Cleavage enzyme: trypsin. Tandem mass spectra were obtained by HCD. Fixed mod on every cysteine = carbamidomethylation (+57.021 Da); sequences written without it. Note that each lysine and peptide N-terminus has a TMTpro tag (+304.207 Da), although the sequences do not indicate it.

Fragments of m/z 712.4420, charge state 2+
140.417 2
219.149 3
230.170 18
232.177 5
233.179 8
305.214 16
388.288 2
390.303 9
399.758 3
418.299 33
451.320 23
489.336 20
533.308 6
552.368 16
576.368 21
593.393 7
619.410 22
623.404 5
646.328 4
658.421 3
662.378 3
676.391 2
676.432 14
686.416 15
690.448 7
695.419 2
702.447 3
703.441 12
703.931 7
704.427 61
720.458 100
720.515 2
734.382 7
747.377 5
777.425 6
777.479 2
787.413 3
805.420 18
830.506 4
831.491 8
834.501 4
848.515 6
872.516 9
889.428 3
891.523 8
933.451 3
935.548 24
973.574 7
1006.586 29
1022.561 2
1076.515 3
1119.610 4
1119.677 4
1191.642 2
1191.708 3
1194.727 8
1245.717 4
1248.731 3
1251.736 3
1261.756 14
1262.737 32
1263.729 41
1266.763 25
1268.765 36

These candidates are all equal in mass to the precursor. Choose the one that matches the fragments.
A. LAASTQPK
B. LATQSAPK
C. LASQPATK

Option C. Matched b and y ions stand at 8 for A, 8 for B and 12 for C.

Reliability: high
Identified fragments:
- 305.214: whole tag
- 390.303: a1
- 418.299: b1
- 451.320: y1
- 489.336: b2
- 552.368: y2
- 576.368: b3
- 623.404: y3
- 676.432: a4
- 686.416: b4-H2O
- 702.447: y4-H2O
- 703.441: prec-H2O(2+)
- 703.931: prec-NH3(2+)
- 704.427: b4
- 720.458: y4
- 830.506: y5-H2O
- 831.491: y5-NH3
- 848.515: y5
- 872.516: b6
- 935.548: y6
- 1006.586: y7